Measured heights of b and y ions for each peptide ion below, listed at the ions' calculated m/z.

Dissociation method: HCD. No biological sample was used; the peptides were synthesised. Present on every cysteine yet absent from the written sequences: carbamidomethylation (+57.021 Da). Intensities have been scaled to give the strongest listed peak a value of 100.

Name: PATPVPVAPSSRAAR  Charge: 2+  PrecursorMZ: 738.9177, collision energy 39
169.097 ... 100 = b2, 175.119 ... 46 = y1, 270.145 ... 68 = b3, 367.198 ... 11 = b4, 408.228 ... 8 = y8++, 466.266 ... 8 = b5,
506.288 ... 63 = y10++, 604.349 ... 17 = y12++, 654.873 ... 8 = y13++, 744.411 ... 14 = y7, 815.448 ... 9 = y8, 1011.569 ... 47 = y10,
1207.691 ... 8 = y12

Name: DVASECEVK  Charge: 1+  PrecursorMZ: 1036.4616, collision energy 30
215.103 ... 29 = b2, 286.140 ... 35 = b3, 373.172 ... 30 = b4, 375.224 ... 25 = y3, 502.214 ... 23 = b5, 535.254 ... 100 = y4,
662.245 ... 24 = b6, 664.297 ... 49 = y5, 751.329 ... 53 = y6, 791.288 ... 59 = b7, 822.366 ... 48 = y7, 921.435 ... 26 = y8

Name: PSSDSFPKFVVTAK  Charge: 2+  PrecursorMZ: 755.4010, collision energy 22
147.113 ... 24 = y1, 185.092 ... 12 = b2, 218.150 ... 25 = y2, 272.124 ... 7 = b3, 319.198 ... 44 = y3, 387.151 ... 55 = b4,
418.266 ... 18 = y4, 474.183 ... 18 = b5, 517.334 ... 10 = y5, 562.329 ... 9 = y10++, 619.843 ... 7 = y11++, 621.251 ... 46 = b6,
646.830 ... 7 = b12++, 663.359 ... 53 = y12++, 682.348 ... 18 = b13++, 706.875 ... 55 = y13++, 792.498 ... 4 = y7, 889.551 ... 100 = y8,
993.468 ... 6 = b9, 1036.619 ... 18 = y9, 1092.536 ... 11 = b10, 1123.651 ... 29 = y10, 1191.604 ... 21 = b11, 1238.678 ... 6 = y11,
1292.652 ... 12 = b12, 1325.710 ... 11 = y12, 1363.689 ... 16 = b13, 1412.742 ... 7 = y13

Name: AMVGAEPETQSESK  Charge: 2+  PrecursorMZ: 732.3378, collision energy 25
147.113 ... 1 = y1, 203.085 ... 31 = b2, 234.145 ... 3 = y2, 302.153 ... 8 = b3, 359.175 ... 5 = b4, 430.212 ... 8 = b5,
450.219 ... 5 = y4, 453.214 ... 6 = y8++, 559.254 ... 19 = b6, 578.278 ... 2 = y5, 581.765 ... 2 = y11++, 631.299 ... 34 = y12++,
679.326 ... 4 = y6, 905.421 ... 100 = y8, 1034.464 ... 26 = y9, 1105.501 ... 11 = y10, 1162.522 ... 49 = y11, 1261.591 ... 13 = y12

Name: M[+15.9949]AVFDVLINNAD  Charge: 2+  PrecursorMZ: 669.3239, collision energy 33
134.045 ... 26 = y1, 205.082 ... 21 = y2, 219.080 ... 60 = b2, 318.148 ... 100 = b3, 433.168 ... 23 = y4, 465.217 ... 10 = b4,
546.252 ... 12 = y5, 580.244 ... 38 = b5, 679.312 ... 77 = b6, 792.396 ... 67 = b7, 905.480 ... 19 = b8

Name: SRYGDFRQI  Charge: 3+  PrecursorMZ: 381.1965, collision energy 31
132.102 ... 25 = y1, 244.140 ... 52 = b2, 407.204 ... 12 = b3, 416.262 ... 25 = y3, 441.714 ... 75 = b7++, 464.225 ... 37 = b4,
505.744 ... 17 = b8++, 563.330 ... 35 = y4, 579.252 ... 100 = b5, 726.321 ... 8 = b6

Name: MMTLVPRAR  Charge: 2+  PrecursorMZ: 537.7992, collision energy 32
175.119 ... 41 = y1, 246.156 ... 8 = y2, 250.159 ... 14 = y4++, 263.088 ... 56 = b2, 299.693 ... 11 = y5++, 356.235 ... 10 = y6++,
364.136 ... 53 = b3, 402.257 ... 2 = y3, 406.759 ... 55 = y7++, 472.279 ... 55 = y8++, 477.220 ... 14 = b4, 499.310 ... 100 = y4,
576.288 ... 4 = b5, 598.378 ... 31 = y5, 711.462 ... 24 = y6, 812.510 ... 48 = y7, 829.442 ... 8 = b7, 900.479 ... 11 = b8,
943.551 ... 12 = y8